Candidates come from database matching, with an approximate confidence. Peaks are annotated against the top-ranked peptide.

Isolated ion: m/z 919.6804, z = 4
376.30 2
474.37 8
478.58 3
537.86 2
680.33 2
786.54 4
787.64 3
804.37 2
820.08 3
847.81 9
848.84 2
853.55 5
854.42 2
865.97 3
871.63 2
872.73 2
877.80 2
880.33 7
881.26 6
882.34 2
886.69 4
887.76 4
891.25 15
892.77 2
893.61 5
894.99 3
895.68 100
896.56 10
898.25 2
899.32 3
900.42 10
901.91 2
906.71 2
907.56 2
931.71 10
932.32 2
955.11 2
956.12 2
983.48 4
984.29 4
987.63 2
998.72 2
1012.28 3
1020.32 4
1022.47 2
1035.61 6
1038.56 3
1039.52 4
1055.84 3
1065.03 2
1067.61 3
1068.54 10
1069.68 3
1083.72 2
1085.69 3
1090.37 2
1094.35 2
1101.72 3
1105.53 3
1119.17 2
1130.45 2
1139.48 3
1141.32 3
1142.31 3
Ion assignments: 1038.56 = y_10+, 1068.54 = y_25+++, 474.37 = b_2+ +[TMT6plex]-ED, 983.48 = b_7+, 847.81 = b_17-H3PO4+++ or y_14++, 895.68 = p-H3PO4++++
Top hit: [TMT6plex]-EDAPPEDK[TMT6plex]ES[Phospho]ESEAK[TMT6plex]LDGETASDSESR
Posterior probability: 40%
Other possibilities: [TMT6plex]-EDAPPEDK[TMT6plex]ESESEAK[TMT6plex]LDGET[Phospho]ASDSESR (20%); [TMT6plex]-EDAPPEDK[TMT6plex]ESES[Phospho]EAK[TMT6plex]LDGETASDSESR (15%); [TMT6plex]-EDAPPEDK[TMT6plex]ESESEAK[TMT6plex]LDGETAS[Phospho]DSESR (10%)
Same sequence; the site is what is uncertain.
Protein match: Phosphatidate cytidylyltransferase 2 (Cds2, Q99L43); Location: 11-37

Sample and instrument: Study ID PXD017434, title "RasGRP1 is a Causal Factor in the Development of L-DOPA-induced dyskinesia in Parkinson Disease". This one is from Mus musculus. Sample conditions: material: striatum; treatment: L-DOPA; extract: phosphopeptide enrichment (Fe-NTA). The proteins had been digested by trypsin. Peptides were fragmented with CID and the spectra were recorded on Orbitrap Fusion. Fragment tolerance: 0.5 m/z.